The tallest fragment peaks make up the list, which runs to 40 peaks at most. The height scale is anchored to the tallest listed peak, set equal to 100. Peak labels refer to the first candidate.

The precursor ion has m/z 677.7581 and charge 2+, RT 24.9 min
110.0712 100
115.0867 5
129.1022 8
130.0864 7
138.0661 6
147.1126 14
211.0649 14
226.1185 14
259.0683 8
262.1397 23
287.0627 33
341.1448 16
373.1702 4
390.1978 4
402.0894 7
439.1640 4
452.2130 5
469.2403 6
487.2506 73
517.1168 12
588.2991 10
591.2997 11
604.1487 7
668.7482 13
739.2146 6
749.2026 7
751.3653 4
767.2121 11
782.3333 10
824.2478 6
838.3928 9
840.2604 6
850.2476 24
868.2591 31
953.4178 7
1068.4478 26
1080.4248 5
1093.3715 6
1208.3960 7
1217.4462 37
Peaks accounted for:
mz,ion
110.0712,immonium H
487.2506,y4
1217.4462,y10
287.0627,b2
868.2591,b7
1068.4478,y9
850.2476,b7-H2O
262.1397,y2
341.1448,PQD internal
147.1126,y1
226.1185,PQ internal
668.7482,precursor-H2O++
517.1168,b4
767.2121,b6
588.2991,y5
838.3928,y7
259.0683,a2
129.1022,y1-H2O
749.2026,b6-H2O
953.4178,y8
402.0894,b3
130.0864,y1-NH3
604.1487,b5
1208.3960,b10
840.2604,a7
739.2146,a6
469.2403,y4-H2O
1093.3715,b9
373.1702,y3-NH3
390.1978,y3
751.3653,y6
Peptide: HC(+45.99)DDSYTPQDK (99%)
Mods: methylthio (MMTS) blocking on C2 | Theoretical neutral mass: 1353.4966 Da | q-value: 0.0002 | Source protein: Oxygen-dependent coproporphyrinogen-III oxidase, mitochondrial (Cpox, Q3B7D0) | Residues: 361-371 | Taxon: Rattus norvegicus | Measured neutral mass: 1353.502 Da | Order not fixed by the main ion series: none

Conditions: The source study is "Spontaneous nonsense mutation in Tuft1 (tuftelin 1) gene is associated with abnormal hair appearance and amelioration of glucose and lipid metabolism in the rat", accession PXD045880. The sample comes from Rattus norvegicus. Recorded for this sample: strain: BXH6 recombinant inbred; material: liver; genotype: Tuft1 nonsense mutant. Proteolytic enzyme: trypsin. Peptides were fragmented with HCD and the spectra were recorded on Orbitrap Exploris 480.